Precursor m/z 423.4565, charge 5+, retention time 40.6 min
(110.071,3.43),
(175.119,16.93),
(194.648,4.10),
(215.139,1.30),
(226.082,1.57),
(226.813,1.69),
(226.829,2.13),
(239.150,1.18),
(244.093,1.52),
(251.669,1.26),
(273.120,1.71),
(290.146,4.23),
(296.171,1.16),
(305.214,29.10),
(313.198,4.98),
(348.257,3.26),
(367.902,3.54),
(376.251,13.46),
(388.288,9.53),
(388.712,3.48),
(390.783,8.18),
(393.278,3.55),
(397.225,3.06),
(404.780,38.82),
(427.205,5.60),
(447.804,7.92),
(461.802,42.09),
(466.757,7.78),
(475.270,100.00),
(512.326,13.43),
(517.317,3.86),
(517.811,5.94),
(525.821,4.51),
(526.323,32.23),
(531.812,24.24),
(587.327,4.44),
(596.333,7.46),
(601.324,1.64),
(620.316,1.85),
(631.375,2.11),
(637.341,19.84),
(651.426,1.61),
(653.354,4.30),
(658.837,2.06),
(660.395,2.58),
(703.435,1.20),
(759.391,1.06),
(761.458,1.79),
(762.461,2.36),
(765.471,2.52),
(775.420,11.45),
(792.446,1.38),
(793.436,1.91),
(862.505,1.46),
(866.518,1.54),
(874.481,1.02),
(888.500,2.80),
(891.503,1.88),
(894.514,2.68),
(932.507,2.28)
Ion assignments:
y1 175.12
y2 290.15
y3 427.21
y5 637.34
y6 793.44
y6++ 397.23
y8++ 475.27
y9++ 531.81
y10++ 596.33
y11++ 653.35
b1 376.25
b2++ 404.78
b3++ 461.80
b4++ 526.32
y2-NH3 273.12
y5-NH3 620.32
y6-NH3++ 388.71
y8-NH3 932.51
y8-NH3++ 466.76
y10-H2O++ 587.33
b4-H2O++ 517.32
b4-NH3++ 517.81
a1 348.26
int NE-H2O 226.08
int NE 244.09
int GVR 313.20
immonium H 110.07
tag ion 305.21
Candidate peptides:
- [+304.2071]-AK[+304.2071]NEIGVRPLHDR	secure, 99%
Modified residues: a TMTpro tag on the N-terminus and a TMTpro tag on K2
Elemental formula: C80[13C]14H159N25[15N]4O25
Theoretical neutral mass: 2112.2413 Da
Precursor error: +2.3 ppm
Explained intensity: 78%
Bond coverage: 10 of 12
Measured neutral mass: 2112.246 Da

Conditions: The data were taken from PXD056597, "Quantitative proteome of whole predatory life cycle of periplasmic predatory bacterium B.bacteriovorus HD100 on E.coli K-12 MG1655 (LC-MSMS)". Source species: Bdellovibrio bacteriovorus HD100. The proteins had been digested by trypsin. Measurements were performed with Orbitrap Fusion Lumos as the instrument.